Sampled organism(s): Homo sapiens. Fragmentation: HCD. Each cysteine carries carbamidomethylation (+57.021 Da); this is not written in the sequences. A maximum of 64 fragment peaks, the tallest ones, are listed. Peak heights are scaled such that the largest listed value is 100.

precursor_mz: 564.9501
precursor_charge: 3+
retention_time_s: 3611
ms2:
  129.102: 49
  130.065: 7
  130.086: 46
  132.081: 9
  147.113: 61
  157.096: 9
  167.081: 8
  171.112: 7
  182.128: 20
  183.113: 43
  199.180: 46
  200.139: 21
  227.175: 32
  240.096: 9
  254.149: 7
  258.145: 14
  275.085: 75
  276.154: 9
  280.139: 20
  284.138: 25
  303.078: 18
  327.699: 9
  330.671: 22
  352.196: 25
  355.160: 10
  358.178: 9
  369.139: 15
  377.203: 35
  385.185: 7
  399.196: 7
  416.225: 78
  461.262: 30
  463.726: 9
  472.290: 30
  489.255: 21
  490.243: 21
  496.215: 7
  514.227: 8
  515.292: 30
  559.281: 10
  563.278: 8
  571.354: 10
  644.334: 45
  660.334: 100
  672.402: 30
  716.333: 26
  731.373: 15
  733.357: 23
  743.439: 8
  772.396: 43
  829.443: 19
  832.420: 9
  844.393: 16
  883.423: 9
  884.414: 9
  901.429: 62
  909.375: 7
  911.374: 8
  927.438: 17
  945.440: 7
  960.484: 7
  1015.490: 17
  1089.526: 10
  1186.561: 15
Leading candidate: QVAAHPEQTAPWTEK
Confidence: very strong, 99%
Molecular formula: C75H113N21O24 | From protein: Perilipin-4 (PLIN4, Q96Q06) | Location: 65-79 | Protein's organism: Homo sapiens | Neutral mass: 1691.828 Da | Stretches of unproven order: Q1-H5
Peak assignments: y(1)-18 at 129.10, y(1)-17 at 130.09, y(1) at 147.11, a(2) at 200.14, y(2)-18 at 258.15, y(2) at 276.15, AAH internal at 280.14, y(5)(2+) at 330.67, b(4)-18 at 352.20, PEQ internal at 355.16, b(7)-18(2+) at 358.18, y(3) at 377.20, PWT internal at 385.19, b(5)-18 at 489.26, b(5)-17 at 490.24, PWTE internal at 514.23, p-17(3+) at 559.28, y(4) at 563.28, y(5) at 660.33, b(7)-17 at 716.33, y(6) at 731.37, b(7) at 733.36, y(7) at 832.42, b(8)-17 at 844.39, b(9)-17 at 945.44, y(8) at 960.48, b(10)-18 at 1015.49, y(9) at 1089.53, y(10) at 1186.56